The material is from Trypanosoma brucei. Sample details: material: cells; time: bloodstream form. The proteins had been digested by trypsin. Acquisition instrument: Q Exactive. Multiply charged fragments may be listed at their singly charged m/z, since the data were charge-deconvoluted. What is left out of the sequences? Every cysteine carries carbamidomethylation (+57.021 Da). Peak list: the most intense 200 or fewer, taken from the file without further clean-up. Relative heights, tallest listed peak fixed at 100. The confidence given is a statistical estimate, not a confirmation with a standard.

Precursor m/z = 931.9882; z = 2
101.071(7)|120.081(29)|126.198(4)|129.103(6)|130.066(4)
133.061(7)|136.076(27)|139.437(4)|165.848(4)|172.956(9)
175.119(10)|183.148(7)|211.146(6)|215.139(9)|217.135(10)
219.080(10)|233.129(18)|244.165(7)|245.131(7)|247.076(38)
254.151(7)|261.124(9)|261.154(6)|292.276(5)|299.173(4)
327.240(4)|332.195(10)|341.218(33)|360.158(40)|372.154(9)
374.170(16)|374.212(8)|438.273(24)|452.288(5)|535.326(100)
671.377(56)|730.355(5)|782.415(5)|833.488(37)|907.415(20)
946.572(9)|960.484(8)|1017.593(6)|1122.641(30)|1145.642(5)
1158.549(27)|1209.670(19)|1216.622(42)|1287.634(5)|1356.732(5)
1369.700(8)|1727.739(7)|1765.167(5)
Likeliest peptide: DMLFFSPLLQPLEAGGK
Estimated probability: 0.99
Alternatives: none in contention
Modifications: none | Chemical formula: C87H135N19O24S | Calculated monoisotopic mass: 1861.9648 Da | Protein match: HD domain-containing protein (Tb06.5F5.540, Q583P4) | Location: 152-168 | Precursor neutral mass: 1861.962 Da | Residues the ladder does not order: D1-M2, P7-Q10, P11-E13, G15-K17
Annotated peaks:
101.071	immonium Q
120.081	immonium F
129.103	y1-H2O
219.080	a2
247.076	b2
261.154	y3
332.195	y4
360.158	b3
452.288	PLLQ internal
671.377	y7
782.415	y8-NH3
1122.641	y11
1209.670	y12
1356.732	y13